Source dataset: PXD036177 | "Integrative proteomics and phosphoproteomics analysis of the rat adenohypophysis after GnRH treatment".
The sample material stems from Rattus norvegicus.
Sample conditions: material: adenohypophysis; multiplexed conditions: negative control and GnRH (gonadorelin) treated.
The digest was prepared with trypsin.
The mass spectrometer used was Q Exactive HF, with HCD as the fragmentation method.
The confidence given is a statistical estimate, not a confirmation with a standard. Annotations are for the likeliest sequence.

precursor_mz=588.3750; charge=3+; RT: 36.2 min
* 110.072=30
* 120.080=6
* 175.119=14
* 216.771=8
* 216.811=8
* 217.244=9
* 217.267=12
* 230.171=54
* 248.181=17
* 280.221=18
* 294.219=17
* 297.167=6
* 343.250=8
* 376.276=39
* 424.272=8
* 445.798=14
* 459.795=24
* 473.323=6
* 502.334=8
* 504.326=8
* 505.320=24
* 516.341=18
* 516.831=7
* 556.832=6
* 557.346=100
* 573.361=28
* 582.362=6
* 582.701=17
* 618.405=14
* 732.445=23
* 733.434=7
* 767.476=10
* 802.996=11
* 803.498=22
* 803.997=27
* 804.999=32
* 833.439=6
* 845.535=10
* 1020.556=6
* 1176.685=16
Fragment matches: 376.276 = y1; 505.320 = y2; 618.405 = y3; 732.445 = y4; 845.535 = y5; 1176.685 = y8; 294.219 = b1++; 424.272 = b3++; 459.795 = b4++; 516.341 = b5++; 573.361 = b6++; 582.701 = p-NH3+++; 230.171 = tag ion
Match: [+229.1629]-K[+229.1629]PYALNLEK[+229.1629]
Match confidence: confident
Elemental formula: C74[13C]12H142N15[15N]3O20
Calculated monoisotopic mass: 1762.0961 Da
Precursor mass error: +4.0 ppm
Matched intensity: 41%
Cleavages seen: 7 of 8
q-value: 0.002
Measured neutral mass: 1762.103 Da
Termini: one end was not made by the enzyme
Order taken from the database: P2-Y3